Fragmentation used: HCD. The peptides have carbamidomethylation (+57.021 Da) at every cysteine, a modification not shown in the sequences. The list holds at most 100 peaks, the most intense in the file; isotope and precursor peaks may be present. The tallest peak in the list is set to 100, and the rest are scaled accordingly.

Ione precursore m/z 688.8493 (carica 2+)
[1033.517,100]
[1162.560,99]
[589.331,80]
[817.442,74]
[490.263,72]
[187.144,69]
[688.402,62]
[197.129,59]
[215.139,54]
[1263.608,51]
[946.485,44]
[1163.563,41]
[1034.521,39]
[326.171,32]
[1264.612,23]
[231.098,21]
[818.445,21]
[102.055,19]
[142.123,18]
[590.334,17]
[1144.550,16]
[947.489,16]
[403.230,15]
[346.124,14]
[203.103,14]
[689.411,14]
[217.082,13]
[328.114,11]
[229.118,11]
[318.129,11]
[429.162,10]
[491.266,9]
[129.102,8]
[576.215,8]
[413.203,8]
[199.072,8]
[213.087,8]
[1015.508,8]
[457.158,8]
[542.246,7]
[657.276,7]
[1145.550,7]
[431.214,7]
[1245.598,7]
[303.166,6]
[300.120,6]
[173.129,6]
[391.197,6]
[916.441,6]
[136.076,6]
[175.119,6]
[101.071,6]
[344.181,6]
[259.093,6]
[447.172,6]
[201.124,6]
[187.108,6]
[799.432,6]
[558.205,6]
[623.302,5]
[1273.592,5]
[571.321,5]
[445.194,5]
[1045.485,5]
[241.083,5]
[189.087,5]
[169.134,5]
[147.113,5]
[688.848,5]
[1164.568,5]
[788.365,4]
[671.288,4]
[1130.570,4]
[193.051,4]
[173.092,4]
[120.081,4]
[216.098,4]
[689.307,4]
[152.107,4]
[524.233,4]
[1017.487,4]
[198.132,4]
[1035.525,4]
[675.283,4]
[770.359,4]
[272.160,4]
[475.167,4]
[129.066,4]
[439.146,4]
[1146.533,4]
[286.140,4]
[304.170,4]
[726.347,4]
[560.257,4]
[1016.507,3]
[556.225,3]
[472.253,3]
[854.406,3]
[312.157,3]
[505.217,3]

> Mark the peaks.
  403.230 y_3 +REV
  490.263 y_4 +S
  589.331 y_5 +V
  817.442 y_7 +EV
  946.485 y_8 +E
  1033.517 y_9 +S
  1162.560 y_10 +E
  1263.608 y_11 +T
  215.139 b_2 +IT
  344.181 b_3 +E
  431.214 b_4 +S
  560.257 b_5 +E
  788.365 b_7 +EV
  1130.570 b_10 +VSR
  229.118 y_2-H2O
  472.253 y_4-H2O
  571.321 y_5-H2O
  799.432 y_7-H2O
  1015.508 y_9-H2O
  1144.550 y_10-H2O
  1245.598 y_11-H2O
  623.302 y_11-H2O(2+)
  197.129 b_2-H2O
  326.171 b_3-H2O
  413.203 b_4-H2O
  542.246 b_5-H2O
  671.288 b_6-H2O
  770.359 b_7-H2O
  187.144 a_2
  688.848 prec(2+)
  187.108 internal-VS
  189.087 internal-ES-CO
  199.072 internal-ES-H2O
  203.103 internal-TE-CO
  213.087 internal-TE-H2O
  217.082 internal-ES
  231.098 internal-TE
  241.083 internal-EE-H2O
  259.093 internal-EE
  300.120 internal-TES-H2O
  318.129 internal-TES
  328.114 internal-ESE-H2O
  346.124 internal-ESE
  445.194 internal-SEEV
  447.172 internal-TESE
  475.167 internal-ESEE
  102.055 imm(E)
  198.132 b_2-H2O M+1
  491.266 y_4 M+1
  590.334 y_5 M+1
  818.445 y_7 M+1
  947.489 y_8 M+1
  1016.507 y_9-H2O M+1
  1034.521 y_9 M+1
  1035.525 y_9 M+2
  1145.550 y_10-H2O M+1
  1163.563 y_10 M+1
  1164.568 y_10 M+2
  1264.612 y_11 M+1

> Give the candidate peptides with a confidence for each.
ITESEEVVSREV (very strong, 99%)

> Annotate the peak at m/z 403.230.
m/z 403.230: y_3, the last 3 residues (REV), charge 1+.

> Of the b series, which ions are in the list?
b2, b3, b4, b5, b7 and b10.